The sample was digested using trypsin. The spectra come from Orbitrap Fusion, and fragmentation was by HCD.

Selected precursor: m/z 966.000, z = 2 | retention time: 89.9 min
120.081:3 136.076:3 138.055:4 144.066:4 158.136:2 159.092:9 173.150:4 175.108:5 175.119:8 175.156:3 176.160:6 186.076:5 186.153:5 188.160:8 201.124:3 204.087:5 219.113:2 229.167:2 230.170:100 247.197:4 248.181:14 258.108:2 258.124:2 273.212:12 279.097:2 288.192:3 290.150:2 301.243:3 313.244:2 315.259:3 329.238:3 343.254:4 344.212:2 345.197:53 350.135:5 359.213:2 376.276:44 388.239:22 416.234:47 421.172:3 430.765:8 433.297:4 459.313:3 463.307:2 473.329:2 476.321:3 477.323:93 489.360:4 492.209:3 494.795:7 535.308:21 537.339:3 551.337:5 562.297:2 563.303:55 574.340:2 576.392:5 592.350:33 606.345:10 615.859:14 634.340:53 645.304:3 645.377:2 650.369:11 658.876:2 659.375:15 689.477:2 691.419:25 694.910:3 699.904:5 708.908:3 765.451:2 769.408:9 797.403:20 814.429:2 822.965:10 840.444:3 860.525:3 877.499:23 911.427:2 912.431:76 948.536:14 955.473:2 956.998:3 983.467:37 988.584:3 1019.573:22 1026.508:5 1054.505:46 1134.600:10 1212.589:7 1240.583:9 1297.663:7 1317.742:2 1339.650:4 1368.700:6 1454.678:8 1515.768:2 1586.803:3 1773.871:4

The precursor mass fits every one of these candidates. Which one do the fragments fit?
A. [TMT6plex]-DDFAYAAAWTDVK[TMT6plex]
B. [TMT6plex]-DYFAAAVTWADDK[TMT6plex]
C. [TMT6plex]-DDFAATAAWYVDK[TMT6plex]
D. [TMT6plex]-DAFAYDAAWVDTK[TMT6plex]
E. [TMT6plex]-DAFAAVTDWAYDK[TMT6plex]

Option: D; peptide: [TMT6plex]-DAFAYDAAWVDTK[TMT6plex]. How many b and y ions does each candidate match? 11 for A, 5 for B, 3 for C, 23 for D and 10 for E.

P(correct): 0.99
Marked peaks: {"y(1)": 376.276, "y(2)": 477.323, "y(3)": 592.350, "y(4)": 691.419, "y(5)": 877.499, "y(6)": 948.536, "y(7)": 1019.573, "y(8)": 1134.600, "y(9)": 1297.663, "y(10)": 1368.700, "y(11)": 1515.768, "y(12)": 1586.803, "b(1)": 345.197, "b(2)": 416.234, "b(3)": 563.303, "b(4)": 634.340, "b(5)": 797.403, "b(6)": 912.431, "b(7)": 983.467, "b(8)": 1054.505, "b(9)": 1240.583, "b(10)": 1339.650, "b(11)": 1454.678, "y(2)-H2O": 459.313, "y(3)-H2O": 574.340, "a(2)": 388.239, "a(3)": 535.308, "a(4)": 606.345, "a(5)": 769.408, "a(7)": 955.473, "a(8)": 1026.508, "a(9)": 1212.589, "precursor-H2O²⁺": 956.998, "internal AF": 219.113, "internal DAA": 258.108, "internal AW": 258.124, "internal YD": 279.097, "internal AFA": 290.150, "internal AYD": 350.135, "internal AYDA": 421.172, "F immonium": 120.081, "Y immonium": 136.076, "W immonium": 159.092, "tag ion": 230.170}